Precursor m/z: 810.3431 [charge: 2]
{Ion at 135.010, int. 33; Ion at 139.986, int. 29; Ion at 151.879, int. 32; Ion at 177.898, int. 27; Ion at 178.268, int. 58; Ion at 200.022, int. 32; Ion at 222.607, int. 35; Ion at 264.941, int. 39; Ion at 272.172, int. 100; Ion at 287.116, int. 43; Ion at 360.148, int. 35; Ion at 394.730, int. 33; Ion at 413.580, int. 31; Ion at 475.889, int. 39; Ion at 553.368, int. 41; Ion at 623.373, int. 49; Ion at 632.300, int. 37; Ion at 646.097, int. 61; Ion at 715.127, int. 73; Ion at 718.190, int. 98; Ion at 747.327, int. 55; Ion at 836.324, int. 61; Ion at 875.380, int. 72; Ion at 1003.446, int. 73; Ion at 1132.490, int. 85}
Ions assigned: y2 +PR (272.172), y6 (632.300), y7 +D (747.327), y8 +Q (875.380), y9 +Q (1003.446), y10 +E (1132.490)
Suggested sequence: GATEEEQQDSGSEPR 90%
Molecular formula: C62H98N20O31
Calculated monoisotopic mass: 1618.6707 Da
Bonds covered: 6 of 14
Protein match: Probable ATP-dependent RNA helicase DDX41 (Ddx41, Q91VN6)
Protein positions: 57-71
Taxon: Mus musculus
Order not fixed by the main ion series: G1-E5, S10-E13, P14-R15

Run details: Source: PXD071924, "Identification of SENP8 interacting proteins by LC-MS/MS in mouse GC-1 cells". Material from Mus musculus was analysed. Sample details: strain: GC-1 spermatogonial cell line; material: cell lysate; extract: anti-Flag immunoprecipitation, in-gel digest. Digestion: trypsin. Run on Orbitrap Fusion Lumos. Charge deconvolution was applied to those fragments whose charge was readable.